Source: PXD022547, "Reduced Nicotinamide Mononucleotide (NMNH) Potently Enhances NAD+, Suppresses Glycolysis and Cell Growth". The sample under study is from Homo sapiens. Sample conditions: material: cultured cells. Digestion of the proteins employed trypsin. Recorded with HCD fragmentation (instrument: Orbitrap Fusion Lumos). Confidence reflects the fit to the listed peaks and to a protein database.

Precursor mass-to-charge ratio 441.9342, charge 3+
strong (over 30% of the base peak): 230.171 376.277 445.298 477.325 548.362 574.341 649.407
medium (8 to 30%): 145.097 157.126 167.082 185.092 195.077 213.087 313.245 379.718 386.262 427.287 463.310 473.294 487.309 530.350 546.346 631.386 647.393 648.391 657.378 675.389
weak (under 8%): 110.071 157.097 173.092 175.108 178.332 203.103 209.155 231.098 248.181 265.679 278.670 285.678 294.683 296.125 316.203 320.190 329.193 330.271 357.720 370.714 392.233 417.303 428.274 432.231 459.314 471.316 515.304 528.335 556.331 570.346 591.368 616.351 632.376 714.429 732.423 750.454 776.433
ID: SK[+229.1629]ETTATK[+229.1629]
ID confidence: 0.99
Elemental formula: C51[13C]8H104N12[15N]2O19
Calculated mass: 1322.7811 Da
Error: -0.3 ppm
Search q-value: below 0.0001
From protein: Mitochondrial import receptor subunit TOM34 (TOMM34, Q15785)
Protein's organism: Homo sapiens
Ions assigned: TA-CO internal 145.097 | TA internal 173.092 | TT-CO internal 175.108 | TT-H2O internal 185.092 | TT internal 203.103 | ET-H2O internal 213.087 | whole tag 230.171 | ET internal 231.098 | y3-H2O^2 265.679 | b3-H2O^2 278.670 | y4-H2O^2 316.203 | b4-H2O^2 329.193 | y1 376.277 | b5-H2O^2 379.718 | a2 417.303 | b2-H2O 427.287 | b2-NH3 428.274 | b2 445.298 | y2-H2O 459.314 | y2 477.325 | K[+229.1629]E internal 487.309 | y3-H2O 530.350 | a3 546.346 | y3 548.362 | b3-H2O 556.331 | b3 574.341 | a4 647.393 | y4 649.407 | b4-H2O 657.378 | b4 675.389 | y5 750.454 | b5 776.433